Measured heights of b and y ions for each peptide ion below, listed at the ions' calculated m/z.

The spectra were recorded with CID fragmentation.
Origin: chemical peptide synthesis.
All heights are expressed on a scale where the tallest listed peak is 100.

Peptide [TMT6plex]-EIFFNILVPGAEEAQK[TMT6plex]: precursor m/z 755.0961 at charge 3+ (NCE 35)
376.276	20	y(1)
472.297	1	b(2)
504.334	17	y(2)
529.788	100	y(8)^2
575.371	13	y(3)
579.322	7	y(9)^2
619.365	6	b(3)
635.864	3	y(10)^2
692.406	4	y(11)^2
704.414	7	y(4)
766.434	2	b(4)
822.962	2	y(13)^2
833.457	10	y(5)
880.477	16	b(5)
904.494	3	y(6)
961.515	2	y(7)
993.561	13	b(6)
1058.568	94	y(8)
1106.645	14	b(7)
1157.636	3	y(9)
1205.713	85	b(8)

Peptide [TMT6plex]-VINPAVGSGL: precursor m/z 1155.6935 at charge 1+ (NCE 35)
329.239	4	b(1)
432.245	1	y(5)
442.323	15	b(2)
556.366	48	b(3)
600.335	14	y(7)
653.418	10	b(4)
714.378	4	y(8)
724.456	52	b(5)
823.524	100	b(6)
827.462	1	y(9)
880.545	27	b(7)
967.577	33	b(8)
1024.599	19	b(9)

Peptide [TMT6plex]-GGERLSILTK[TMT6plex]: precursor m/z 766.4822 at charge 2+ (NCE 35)
287.192	5	b(1)
344.213	3	b(2)
376.276	94	y(1)
415.240	3	b(6)^2
473.256	32	b(3)
477.323	56	y(2)
528.324	8	b(8)^2
530.358	100	y(7)^2
578.848	11	b(9)^2
590.407	61	y(3)
594.879	3	y(8)^2
623.390	5	y(9)^2
629.357	45	b(4)
703.492	23	y(4)
742.441	15	b(5)
790.524	39	y(5)
829.473	11	b(6)
903.608	66	y(6)
942.557	21	b(7)
1055.641	39	b(8)
1059.709	27	y(7)
1156.689	42	b(9)
1188.751	2	y(8)
1245.773	5	y(9)

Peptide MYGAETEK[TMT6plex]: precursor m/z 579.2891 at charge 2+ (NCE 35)
295.111	17	b(2)
352.133	26	b(3)
376.276	52	y(1)
403.727	1	y(5)^2
423.170	39	b(4)
432.237	5	y(6)^2
505.318	53	y(2)
513.769	26	y(7)^2
552.212	38	b(5)
606.366	100	y(3)
653.260	12	b(6)
735.409	69	y(4)
782.303	14	b(7)
806.446	12	y(5)
863.467	71	y(6)
1026.531	3	y(7)

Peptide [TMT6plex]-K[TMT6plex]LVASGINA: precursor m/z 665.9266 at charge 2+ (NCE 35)
204.098	1	y(2)
435.812	10	b(4)^2
479.328	11	b(5)^2
507.839	55	b(6)^2
532.273	1	y(6)
564.381	58	b(7)^2
587.428	4	b(1)
621.403	100	b(8)^2
700.512	3	b(2)
799.581	8	b(3)
870.618	8	b(4)
957.650	3	b(5)
1014.671	5	b(6)
1127.755	7	b(7)

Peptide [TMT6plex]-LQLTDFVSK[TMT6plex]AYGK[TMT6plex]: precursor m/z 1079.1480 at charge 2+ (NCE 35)
343.254	9	b(1)
376.276	17	y(1)
433.297	13	y(2)
471.313	19	b(2)
556.347	8	y(6)^2
584.397	15	b(3)
596.361	10	y(3)
605.882	1	y(7)^2
667.398	16	y(4)
679.416	28	y(8)^2
685.445	12	b(4)
745.953	3	b(9)^2
781.471	4	b(10)^2
787.453	5	y(10)^2
800.472	51	b(5)
843.995	8	y(11)^2
863.003	12	b(11)^2
891.514	3	b(12)^2
908.024	11	y(12)^2
947.540	26	b(6)
1024.656	34	y(5)
1046.608	100	b(7)
1111.688	39	y(6)
1133.640	2	b(8)
1210.756	10	y(7)
1357.824	49	y(8)
1472.851	17	y(9)
1490.898	9	b(9)
1561.935	14	b(10)
1573.899	24	y(10)
1686.983	3	y(11)
1724.999	7	b(11)
1782.020	3	b(12)
1815.042	6	y(12)

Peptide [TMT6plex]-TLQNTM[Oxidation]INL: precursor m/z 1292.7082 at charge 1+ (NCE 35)
444.302	8	b(2)
572.361	30	b(3)
686.403	33	b(4)
787.451	51	b(5)
849.413	2	y(7)
934.487	64	b(6)
962.498	5	y(8)
1047.571	100	b(7)
1161.614	69	b(8)

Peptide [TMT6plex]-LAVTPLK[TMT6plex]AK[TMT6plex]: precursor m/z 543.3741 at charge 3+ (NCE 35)
188.642	2	y(1)^2
343.254	34	b(1)
376.276	18	y(1)
402.789	12	y(3)^2
414.291	36	b(2)
447.313	22	y(2)
459.331	3	y(4)^2
507.857	100	y(5)^2
513.360	35	b(3)
558.381	65	y(6)^2
591.405	32	b(7)^2
607.915	35	y(7)^2
614.407	27	b(4)
626.923	15	b(8)^2
643.434	71	y(8)^2
804.571	6	y(3)
824.544	5	b(6)
917.655	1	y(4)
1014.708	9	y(5)
1115.755	4	y(6)

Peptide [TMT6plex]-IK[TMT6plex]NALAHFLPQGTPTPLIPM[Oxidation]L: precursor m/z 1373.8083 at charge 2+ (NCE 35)
699.411	3	y(6)
700.512	1	b(2)
800.459	1	y(7)
814.555	2	b(3)
846.522	3	b(11)^2
875.032	2	b(12)^2
885.592	2	b(4)
897.511	3	y(8)
925.556	6	b(13)^2
931.516	2	y(17)^2
998.676	6	b(5)
1024.606	12	b(15)^2
1055.581	1	y(10)
1069.713	10	b(6)
1073.133	2	b(16)^2
1129.675	40	b(17)^2
1186.217	100	b(18)^2
1202.685	3	y(20)^2
1206.772	8	b(7)
1234.743	1	b(19)^2
1280.692	10	y(12)
1308.261	4	b(20)^2
1353.841	8	b(8)
1466.925	34	b(9)
1677.903	2	y(15)
1692.036	5	b(11)
1749.058	2	b(12)
1850.105	6	b(13)

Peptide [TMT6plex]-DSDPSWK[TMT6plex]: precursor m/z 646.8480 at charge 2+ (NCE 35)
345.197	5	b(1)
376.276	6	y(1)
432.229	2	b(2)
547.256	96	b(3)
562.355	4	y(2)
731.341	1	b(5)
746.440	100	y(4)
861.467	1	y(5)
917.420	2	b(6)
948.499	4	y(6)

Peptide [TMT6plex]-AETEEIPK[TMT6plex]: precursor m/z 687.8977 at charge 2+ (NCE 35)
301.207	8	b(1)
376.276	14	y(1)
430.250	18	b(2)
473.328	100	y(2)
531.298	8	b(3)
586.413	17	y(3)
660.340	19	b(4)
715.455	10	y(4)
789.383	58	b(5)
844.498	6	y(5)
902.467	59	b(6)
945.545	15	y(6)
999.520	1	b(7)
1074.588	6	y(7)

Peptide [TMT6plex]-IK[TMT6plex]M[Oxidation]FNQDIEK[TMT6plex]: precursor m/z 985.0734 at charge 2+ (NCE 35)
343.254	5	b(1)
376.276	33	y(1)
488.269	1	y(6)^2
505.318	14	y(2)
618.402	100	y(3)
676.376	8	b(7)^2
700.512	22	b(2)
732.918	3	b(8)^2
733.429	10	y(4)
797.439	8	b(9)^2
813.950	13	y(9)^2
847.548	4	b(3)
861.488	7	y(5)
975.531	11	y(6)
994.616	1	b(4)
1108.659	4	b(5)
1122.599	14	y(7)
1236.718	4	b(6)
1269.635	6	y(8)
1351.744	40	b(7)
1464.828	6	b(8)
1593.871	15	b(9)
1626.893	4	y(9)

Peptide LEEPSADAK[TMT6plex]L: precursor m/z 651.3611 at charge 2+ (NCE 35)
243.134	12	b(2)
372.177	15	b(3)
417.250	1	y(6)^2
465.777	100	y(7)^2
469.229	1	b(4)
489.360	15	y(2)
530.298	39	y(8)^2
556.261	2	b(5)
560.397	14	y(3)
585.814	65	b(9)^2
594.819	7	y(9)^2
627.298	9	b(6)
675.424	21	y(4)
742.325	7	b(7)
746.461	6	y(5)
813.362	5	b(8)
833.493	4	y(6)
930.546	58	y(7)
1059.588	6	y(8)